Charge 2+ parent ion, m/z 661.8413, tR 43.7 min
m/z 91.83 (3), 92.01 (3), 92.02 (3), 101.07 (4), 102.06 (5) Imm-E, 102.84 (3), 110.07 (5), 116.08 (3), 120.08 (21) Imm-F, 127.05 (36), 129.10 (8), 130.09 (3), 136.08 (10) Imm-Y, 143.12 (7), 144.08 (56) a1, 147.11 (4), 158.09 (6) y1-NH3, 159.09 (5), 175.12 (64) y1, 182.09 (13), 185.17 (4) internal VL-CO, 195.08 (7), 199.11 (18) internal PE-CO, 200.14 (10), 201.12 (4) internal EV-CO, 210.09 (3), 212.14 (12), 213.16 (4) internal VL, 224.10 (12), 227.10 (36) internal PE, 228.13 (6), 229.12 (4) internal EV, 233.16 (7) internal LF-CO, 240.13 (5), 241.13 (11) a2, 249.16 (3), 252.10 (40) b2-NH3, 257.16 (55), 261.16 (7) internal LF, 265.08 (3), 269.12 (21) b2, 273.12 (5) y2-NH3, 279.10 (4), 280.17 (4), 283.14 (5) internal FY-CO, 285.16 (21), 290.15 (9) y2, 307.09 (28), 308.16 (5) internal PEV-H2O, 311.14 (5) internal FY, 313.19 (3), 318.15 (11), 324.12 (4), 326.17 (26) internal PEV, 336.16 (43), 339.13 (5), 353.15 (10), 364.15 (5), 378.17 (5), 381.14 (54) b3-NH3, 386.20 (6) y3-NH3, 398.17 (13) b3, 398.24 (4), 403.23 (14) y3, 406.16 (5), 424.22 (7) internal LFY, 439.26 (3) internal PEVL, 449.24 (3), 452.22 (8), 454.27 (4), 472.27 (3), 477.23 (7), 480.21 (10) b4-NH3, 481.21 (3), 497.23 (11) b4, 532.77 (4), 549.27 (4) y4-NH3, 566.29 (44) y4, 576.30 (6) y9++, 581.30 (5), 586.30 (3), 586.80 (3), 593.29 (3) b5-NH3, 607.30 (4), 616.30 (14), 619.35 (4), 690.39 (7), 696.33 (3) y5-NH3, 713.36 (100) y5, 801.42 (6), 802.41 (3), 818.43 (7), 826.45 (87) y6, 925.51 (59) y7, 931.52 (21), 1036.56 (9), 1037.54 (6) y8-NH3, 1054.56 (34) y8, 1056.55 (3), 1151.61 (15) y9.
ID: [Carbamidomethyl]-NPEVLFYLDR
Probability correct: 0.60
Neutral mass: 1321.668 Da

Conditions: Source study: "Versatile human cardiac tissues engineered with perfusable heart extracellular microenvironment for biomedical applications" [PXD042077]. Material from Sus scrofa domesticus was analysed. Recorded for this sample: material: decellularized heart extracellular matrix hydrogel. Proteins were proteolysed with trypsin. Fragmentation: HCD; instrument: Q Exactive HF.